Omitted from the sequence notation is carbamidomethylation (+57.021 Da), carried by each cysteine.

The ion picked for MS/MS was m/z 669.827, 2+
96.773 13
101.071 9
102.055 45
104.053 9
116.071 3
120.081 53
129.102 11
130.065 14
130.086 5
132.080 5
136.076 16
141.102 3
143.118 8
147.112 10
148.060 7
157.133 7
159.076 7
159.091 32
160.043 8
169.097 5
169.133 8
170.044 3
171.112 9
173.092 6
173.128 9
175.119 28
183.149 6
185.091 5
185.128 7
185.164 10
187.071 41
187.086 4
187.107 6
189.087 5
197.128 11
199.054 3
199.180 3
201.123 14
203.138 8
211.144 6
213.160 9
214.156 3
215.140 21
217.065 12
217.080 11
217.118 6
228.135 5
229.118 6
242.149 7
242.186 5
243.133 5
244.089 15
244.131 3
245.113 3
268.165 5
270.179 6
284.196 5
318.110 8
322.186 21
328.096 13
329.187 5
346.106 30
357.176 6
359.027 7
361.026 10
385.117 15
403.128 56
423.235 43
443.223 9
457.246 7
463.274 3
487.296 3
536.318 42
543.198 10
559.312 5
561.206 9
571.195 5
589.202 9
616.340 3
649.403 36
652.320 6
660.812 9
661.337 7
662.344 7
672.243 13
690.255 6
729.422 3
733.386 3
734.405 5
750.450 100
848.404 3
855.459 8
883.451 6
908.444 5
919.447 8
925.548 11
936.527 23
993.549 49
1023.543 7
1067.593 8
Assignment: [Formyl]-MGEGWTLLTFR [moderate]
Fragment annotation: y6 at 750.450 | b4 at 403.128 | immonium F at 120.081 | y8 at 993.549 | immonium E at 102.055 | y3 at 423.235 | y4 at 536.318 | int(GE) at 187.071 | y5 at 649.403 | immonium W at 159.091 | b3 at 346.106 | y1 at 175.119 | y7 at 936.527 | int(TL) at 215.140 | y2 at 322.186 | b4-H2O at 385.117 | b6-H2O at 672.243 | b3-H2O at 328.096 | b2 at 217.065 | int(TL-H2O) at 197.128 | b5 at 589.202 | immonium M at 104.053 | b1 at 160.043 | a3 at 318.110 | int(GE-CO) at 159.076 | b6 at 690.255 | b5-H2O at 571.195 | b2-H2O at 199.054

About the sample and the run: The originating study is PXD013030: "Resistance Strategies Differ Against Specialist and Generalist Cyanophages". The sample: organism: Synechococcus; treatment: cyanophage infection. Protease for the digest: trypsin. Acquisition: HCD on Q Exactive.